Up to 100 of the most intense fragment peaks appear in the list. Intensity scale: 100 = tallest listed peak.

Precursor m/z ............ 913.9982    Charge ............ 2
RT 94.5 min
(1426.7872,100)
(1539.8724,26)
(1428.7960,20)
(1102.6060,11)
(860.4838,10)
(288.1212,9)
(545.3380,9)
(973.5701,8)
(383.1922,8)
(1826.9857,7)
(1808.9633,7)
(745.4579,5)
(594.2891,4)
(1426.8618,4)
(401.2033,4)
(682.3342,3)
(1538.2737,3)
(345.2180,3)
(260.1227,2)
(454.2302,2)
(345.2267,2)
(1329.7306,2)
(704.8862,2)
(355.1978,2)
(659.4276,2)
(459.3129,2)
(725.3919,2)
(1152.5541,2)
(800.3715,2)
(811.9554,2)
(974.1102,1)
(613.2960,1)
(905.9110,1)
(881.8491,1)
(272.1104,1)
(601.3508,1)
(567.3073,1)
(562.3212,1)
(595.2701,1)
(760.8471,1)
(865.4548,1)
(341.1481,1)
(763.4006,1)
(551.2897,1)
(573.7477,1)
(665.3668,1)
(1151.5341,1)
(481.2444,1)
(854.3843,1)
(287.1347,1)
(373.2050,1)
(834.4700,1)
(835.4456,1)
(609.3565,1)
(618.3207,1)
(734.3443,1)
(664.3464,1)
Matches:
* DATLPNLELDSISLLGR (very strong, 99%)
Formula: C79H135N21O28 | Monoisotopic mass: 1825.9785 Da | Precursor error: +1.8 ppm | Source protein: Zona pellucida sperm-binding protein 4 (A0A673XM29) | Residues whose order the peaks leave open: D1-T3, N6-L7, S11-I12, S13-L14, L15-R17
Peaks accounted for: 345.2267: y3; 545.3380: y5; 745.4579: y7; 860.4838: y8; 973.5701: y9; 1102.6060: y10; 1329.7306: y12; 665.3668: y12++; 1426.7872: y13; 1539.8724: y14; 288.1212: b3; 401.2033: b4; 725.3919: b7; 704.8862: y13-H2O++; 811.9554: y15-H2O++; 383.1922: b4-H2O; 594.2891: b6-H2O; 595.2701: b6-NH3; 1152.5541: b11-NH3; 260.1227: a3; 1826.9857: p; 454.2302: int(PNLE)

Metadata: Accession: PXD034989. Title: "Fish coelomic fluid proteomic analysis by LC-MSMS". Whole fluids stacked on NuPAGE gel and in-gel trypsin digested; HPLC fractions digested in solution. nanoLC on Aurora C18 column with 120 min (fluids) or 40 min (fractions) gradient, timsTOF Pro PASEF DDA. Digestion: trypsin. Note that the instrument was timsTOF Pro.